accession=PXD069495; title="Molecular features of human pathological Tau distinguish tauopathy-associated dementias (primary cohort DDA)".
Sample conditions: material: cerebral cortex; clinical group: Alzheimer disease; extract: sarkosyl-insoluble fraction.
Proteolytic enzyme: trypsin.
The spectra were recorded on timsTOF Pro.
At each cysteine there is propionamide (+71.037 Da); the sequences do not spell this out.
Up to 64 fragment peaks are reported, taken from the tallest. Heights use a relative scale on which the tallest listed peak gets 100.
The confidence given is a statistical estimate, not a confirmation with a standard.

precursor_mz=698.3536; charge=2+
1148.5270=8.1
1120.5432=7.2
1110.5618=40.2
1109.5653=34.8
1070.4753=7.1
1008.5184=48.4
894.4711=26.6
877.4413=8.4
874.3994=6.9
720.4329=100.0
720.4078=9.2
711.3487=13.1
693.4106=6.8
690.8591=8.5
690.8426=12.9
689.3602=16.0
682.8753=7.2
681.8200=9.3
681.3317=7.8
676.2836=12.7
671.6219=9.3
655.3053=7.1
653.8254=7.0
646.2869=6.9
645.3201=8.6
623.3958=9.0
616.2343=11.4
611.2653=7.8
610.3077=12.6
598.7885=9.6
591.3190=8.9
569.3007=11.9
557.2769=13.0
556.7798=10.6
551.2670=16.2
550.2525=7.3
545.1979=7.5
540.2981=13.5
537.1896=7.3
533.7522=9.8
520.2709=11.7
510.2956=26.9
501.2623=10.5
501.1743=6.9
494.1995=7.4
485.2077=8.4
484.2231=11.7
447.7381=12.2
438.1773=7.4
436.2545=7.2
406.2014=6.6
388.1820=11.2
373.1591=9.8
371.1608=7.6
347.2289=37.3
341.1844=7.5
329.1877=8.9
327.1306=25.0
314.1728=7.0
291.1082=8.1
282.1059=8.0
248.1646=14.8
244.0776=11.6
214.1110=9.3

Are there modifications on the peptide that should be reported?
No, there is none to report.

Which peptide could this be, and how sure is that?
{"ASQTNCPLYVTK": "99%"}

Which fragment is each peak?
y2 248.1646
y3 347.2289
b4-NH3 371.1608
b4 388.1820
y7++ 447.7381
b5-H2O 484.2231
b5-NH3 485.2077
y4 510.2956
y10-H2O++ 610.3077
y11-H2O++ 653.8254
b6 676.2836
y6 720.4329
y7-NH3 877.4413
y7 894.4711
y8 1008.5184
y9 1109.5653
y9 isotope 1110.5618
a10 1120.5432
b10 1148.5270

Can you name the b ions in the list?
b4, b6 and b10.

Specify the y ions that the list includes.
y2, y3, y4, y6, y7, y8 and y9.

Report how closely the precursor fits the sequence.
m/z calculated: 698.3505. Resulting error: +4.5 ppm.